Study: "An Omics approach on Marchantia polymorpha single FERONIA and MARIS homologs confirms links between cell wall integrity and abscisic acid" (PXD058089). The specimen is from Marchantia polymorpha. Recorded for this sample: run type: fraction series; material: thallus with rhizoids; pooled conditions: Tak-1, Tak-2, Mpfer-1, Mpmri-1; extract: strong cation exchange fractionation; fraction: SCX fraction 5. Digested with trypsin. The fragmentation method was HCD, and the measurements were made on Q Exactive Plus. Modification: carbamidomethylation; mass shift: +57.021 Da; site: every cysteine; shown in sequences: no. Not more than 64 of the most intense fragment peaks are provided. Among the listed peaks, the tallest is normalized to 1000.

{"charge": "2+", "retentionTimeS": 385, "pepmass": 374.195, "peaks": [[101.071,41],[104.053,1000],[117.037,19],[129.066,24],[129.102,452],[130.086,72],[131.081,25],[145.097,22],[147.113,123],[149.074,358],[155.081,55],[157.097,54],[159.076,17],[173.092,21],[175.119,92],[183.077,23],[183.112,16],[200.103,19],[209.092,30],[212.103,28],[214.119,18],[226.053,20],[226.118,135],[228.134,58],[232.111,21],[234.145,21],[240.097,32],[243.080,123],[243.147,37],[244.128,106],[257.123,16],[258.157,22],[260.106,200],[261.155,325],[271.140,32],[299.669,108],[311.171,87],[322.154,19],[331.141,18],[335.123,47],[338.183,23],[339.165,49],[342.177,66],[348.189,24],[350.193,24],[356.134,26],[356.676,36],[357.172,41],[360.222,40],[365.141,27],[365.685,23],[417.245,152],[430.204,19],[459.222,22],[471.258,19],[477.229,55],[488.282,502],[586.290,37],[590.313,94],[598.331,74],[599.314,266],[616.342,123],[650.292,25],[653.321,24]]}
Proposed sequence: MQAGVNK
Match confidence: 99%
Modified residues: none; Formula: C30H54N10O10S; Explained intensity: 68%; From protein: RuBisCO large subunit-binding protein subunit beta, chloroplastic (AXG93_3040s1370, A0A176VZV5); Protein positions: 84-90; Precursor neutral mass: 746.375 Da; Order not shown by the fragments: none
Annotation: Q immonium (101.071); M immonium (104.053); AG internal (129.066); y1-H2O (129.102); y1-NH3 (130.086); y1 (147.113); GV internal (157.097); QA internal (200.103); VN internal (214.119); AGV internal (228.134); a2 (232.111); b2-NH3 (243.080); y2-H2O (243.147); y2-NH3 (244.128); QAG internal (257.123); b2 (260.106); y2 (261.155); GVN internal (271.140); b3 (331.141); AGVN internal (342.177); y3 (360.222); y4 (417.245); y5-NH3 (471.258); y5 (488.282); y6-NH3 (599.314); y6 (616.342)